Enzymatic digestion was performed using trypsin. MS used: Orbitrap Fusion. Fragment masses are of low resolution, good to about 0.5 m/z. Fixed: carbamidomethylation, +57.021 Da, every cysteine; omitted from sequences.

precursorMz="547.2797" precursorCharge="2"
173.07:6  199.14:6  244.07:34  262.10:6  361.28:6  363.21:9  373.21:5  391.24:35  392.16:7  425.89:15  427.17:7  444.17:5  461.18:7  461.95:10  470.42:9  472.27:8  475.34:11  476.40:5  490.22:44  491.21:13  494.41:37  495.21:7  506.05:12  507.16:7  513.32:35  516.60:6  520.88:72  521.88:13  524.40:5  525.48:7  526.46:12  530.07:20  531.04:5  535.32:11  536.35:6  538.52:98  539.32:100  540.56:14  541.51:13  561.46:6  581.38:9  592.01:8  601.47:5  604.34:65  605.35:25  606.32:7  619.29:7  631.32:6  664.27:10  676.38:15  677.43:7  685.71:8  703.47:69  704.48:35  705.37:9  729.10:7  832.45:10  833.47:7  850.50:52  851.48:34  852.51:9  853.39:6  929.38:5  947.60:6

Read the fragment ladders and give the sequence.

Precursor at m/z 547.2797 and 2+, hence neutral mass 1092.545 Da.

y series read C-terminus first; origin at water plus a proton (19.018):
y 361.28: +342.26 = maybe R + W; order not shown
y 475.34: +114.06 = N
y 604.34: +129.00 = E
y 703.47: +99.13 = V
y 850.50: +147.03 = F
How far from the last y ion to MH+? 243.05 = maybe D + K/Q, or E + N, or G + W, or R + S; order not shown

Stepping through the b ions from the N-terminus, beginning from a proton (1.007):
b2 173.07: +172.06 = maybe A + T, or D + G; order not shown
b3 244.07: +71.00 = A
b4 391.24: +147.17 = F
b5 490.22: +98.98 = V
b6 619.29: +129.07 = E
b 947.60: +328.31 = a gap, not read here
Subtracting water and the last b ion from MH+: 127.94 = K/Q

b 947.60 plus y 361.28 differs from the neutral mass plus two protons by 214.32 = maybe D + V, or L/I + T; order not shown

Sequence with mass gaps: [172.06]AFVEN[214.32](K/Q).

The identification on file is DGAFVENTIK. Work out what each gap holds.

172.06 = DG (calculated 172.048)
214.32 = TI (calculated 214.132)
Its calculated mass is 1092.545 Da, and the precursor gives 1092.545.

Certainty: 99%
Fragment assignments: 361.28 is y3; 475.34 is y4; 604.34 is y5; 703.47 is y6; 850.50 is y7; 425.89 is y7++; 173.07 is b2; 244.07 is b3; 391.24 is b4; 490.22 is b5; 619.29 is b6; 947.60 is b9; 832.45 is y7-H2O; 373.21 is b4-H2O; 472.27 is b5-H2O; 929.38 is b9-H2O; 363.21 is a4; 538.52 is p-H2O++; 392.16 is b4 isotope; 491.21 is b5 isotope; 605.35 is y5 isotope; 704.48 is y6 isotope; 851.48 is y7 isotope